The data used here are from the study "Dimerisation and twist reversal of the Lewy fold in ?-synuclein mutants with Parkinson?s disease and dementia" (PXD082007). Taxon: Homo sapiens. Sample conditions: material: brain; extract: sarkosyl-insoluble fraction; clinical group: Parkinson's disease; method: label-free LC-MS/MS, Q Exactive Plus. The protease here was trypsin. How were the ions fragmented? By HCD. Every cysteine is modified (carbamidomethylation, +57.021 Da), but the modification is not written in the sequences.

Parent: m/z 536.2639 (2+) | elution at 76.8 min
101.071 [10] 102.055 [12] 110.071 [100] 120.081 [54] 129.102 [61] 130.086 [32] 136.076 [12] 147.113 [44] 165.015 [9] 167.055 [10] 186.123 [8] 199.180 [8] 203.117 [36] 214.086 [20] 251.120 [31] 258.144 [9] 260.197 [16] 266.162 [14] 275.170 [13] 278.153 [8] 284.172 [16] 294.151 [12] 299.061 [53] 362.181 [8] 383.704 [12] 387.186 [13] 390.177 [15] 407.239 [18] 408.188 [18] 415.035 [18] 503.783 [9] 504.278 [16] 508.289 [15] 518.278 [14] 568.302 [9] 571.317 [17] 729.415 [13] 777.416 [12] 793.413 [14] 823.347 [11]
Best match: FMSEAVIM[Oxidation]K, probability 0.90; or FM[Oxidation]SEAVIMK, probability 0.05
Mods: oxidation on M8; Calculated mass: 1070.5140 Da; Precursor mass error: -0.7 ppm; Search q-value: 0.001; Precursor neutral mass: 1070.513 Da
Peak annotations, assuming the first: y1-H2O = 129.102; imm F = 120.081; y1 = 147.113; y1-NH3 = 130.086; a2 = 251.120; y3 = 407.239; y7 = 793.413; internal-SEAV = 387.186; y7-CH4SO = 729.415; imm E = 102.055; y2 = 294.151